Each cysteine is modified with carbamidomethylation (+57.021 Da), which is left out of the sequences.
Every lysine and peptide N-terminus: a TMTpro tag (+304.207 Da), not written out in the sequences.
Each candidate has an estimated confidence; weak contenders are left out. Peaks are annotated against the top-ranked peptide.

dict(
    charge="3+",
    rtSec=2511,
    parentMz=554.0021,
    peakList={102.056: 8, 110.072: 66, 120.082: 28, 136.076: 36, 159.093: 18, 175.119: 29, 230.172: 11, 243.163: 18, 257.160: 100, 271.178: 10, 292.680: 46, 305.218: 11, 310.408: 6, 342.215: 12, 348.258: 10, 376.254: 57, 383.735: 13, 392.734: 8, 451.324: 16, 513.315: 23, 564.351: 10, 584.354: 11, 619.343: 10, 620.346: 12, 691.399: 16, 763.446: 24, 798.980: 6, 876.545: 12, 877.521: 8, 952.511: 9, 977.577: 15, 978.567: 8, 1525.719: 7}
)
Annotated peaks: 175.119 y1+, 564.351 y4+, 763.446 y6+, 876.545 y7+, 977.577 y8+, 376.254 b1+, 513.315 b2+, 257.160 b2++, 584.354 b3+, 292.680 b3++, 342.215 b4++, 392.734 b5++, 271.178 y2-NH3+, 383.735 b5-H2O++, 348.258 a1+, 110.072 Imm-H, 136.076 Imm-Y, 305.218 cleaved tag
Peptide matches: {"AHAVTLAQYLIR": "99%"}
Elemental formula: C70[13C]7H127N19[15N]2O19; Calculated monoisotopic mass: 1658.9793 Da; Precursor mass error: +3.1 ppm; Bonds covered: 8 of 11; Organism: Mus musculus; Observed mass: 1658.984 Da; Stretches of unproven order: A7-Q8, Y9-I11

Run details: Sample: Mus musculus. Recorded for this sample: material: medial prefrontal cortex. Cleavage enzyme: trypsin. Mass spectrometer used: Orbitrap Fusion Lumos.